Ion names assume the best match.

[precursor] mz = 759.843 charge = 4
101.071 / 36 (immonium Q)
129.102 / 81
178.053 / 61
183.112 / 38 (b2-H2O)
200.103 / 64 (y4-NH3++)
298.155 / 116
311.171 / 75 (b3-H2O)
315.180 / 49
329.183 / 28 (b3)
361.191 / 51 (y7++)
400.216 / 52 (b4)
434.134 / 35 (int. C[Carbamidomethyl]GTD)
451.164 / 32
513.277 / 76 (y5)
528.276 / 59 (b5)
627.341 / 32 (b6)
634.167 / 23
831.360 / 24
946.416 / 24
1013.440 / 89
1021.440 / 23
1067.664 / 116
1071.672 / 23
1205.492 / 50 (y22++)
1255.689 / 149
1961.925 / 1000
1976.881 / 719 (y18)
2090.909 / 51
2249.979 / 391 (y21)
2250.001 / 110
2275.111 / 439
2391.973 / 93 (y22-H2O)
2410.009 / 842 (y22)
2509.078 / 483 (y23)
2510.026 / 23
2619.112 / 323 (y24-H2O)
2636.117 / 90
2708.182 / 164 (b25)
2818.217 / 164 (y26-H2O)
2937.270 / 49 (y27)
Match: VTQAQVC[Carbamidomethyl]GTDPESGDRC[Carbamidomethyl]PELDAHPSGPR - 90%
PTMs: carbamidomethylation on C7 and carbamidomethylation on C17 | Molecular formula: C122H194N40O47S2 | Monoisotopic mass: 3035.3461 Da | Explained intensity: 60% | Backbone bonds with an ion: 10 of 27 | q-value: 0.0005 | Protein match: Syntaphilin (SNPH, O15079) | Position in protein: 332-359 | Measured neutral mass: 3035.343 Da | Order taken from the database: T2-Q3, G8-D10, P11-D21, A22-H23, P24-S25, G26-R28

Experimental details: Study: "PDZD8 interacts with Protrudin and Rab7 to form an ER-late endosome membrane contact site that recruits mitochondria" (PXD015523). Sample organism: Homo sapiens. Conditions of this sample: strain: HCT116; material: cells; treatment: DSP crosslinking; extract: immunoprecipitation, on-bead tryptic digest. The digesting enzyme was trypsin. The mass spectrometer was Q Exactive Plus. These are deconvoluted peaks, so an ion of higher charge, the precursor included, can appear at its 1+ m/z.